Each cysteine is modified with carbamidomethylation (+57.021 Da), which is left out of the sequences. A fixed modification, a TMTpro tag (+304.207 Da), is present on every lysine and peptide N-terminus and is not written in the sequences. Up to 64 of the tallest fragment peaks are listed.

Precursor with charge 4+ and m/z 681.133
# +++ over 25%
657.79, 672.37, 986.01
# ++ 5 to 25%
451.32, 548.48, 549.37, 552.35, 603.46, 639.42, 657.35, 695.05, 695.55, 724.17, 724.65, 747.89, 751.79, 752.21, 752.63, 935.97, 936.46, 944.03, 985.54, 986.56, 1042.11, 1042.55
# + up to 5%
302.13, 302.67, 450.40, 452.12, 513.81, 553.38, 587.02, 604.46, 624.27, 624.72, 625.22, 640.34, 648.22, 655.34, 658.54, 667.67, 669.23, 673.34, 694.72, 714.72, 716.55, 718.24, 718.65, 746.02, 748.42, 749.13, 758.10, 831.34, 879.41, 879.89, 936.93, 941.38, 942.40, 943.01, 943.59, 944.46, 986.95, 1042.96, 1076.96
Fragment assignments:
451.32,y1
552.35,y2
639.42,y3
936.46,b13++
986.01,b14++
1042.11,b15++
748.42,b10-H2O++
553.38,y2 M+1
640.34,y3 M+1
Proposed peptides:
1. IFAQDFAPYRDELVLSTK (0.90)
Monoisotopic mass: 2720.5034 Da
Share of listed intensity explained: 19%
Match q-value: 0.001
Organism: Streptomyces formicae
Order taken from the database: I1-L13

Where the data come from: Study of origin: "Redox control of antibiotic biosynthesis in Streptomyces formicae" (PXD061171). Source organism: Streptomyces formicae. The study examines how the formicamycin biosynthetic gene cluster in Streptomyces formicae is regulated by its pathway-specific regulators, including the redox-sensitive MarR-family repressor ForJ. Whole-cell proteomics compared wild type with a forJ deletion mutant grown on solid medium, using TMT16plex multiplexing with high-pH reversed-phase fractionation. Experimental condition: material: whole-cell biomass; medium: SFM agar; time: 5 days growth. The protease used was trypsin. The fragmentation method was CID, and the measurements were made on Orbitrap Eclipse. Low-resolution MS/MS; allow 0.5 m/z on fragment masses.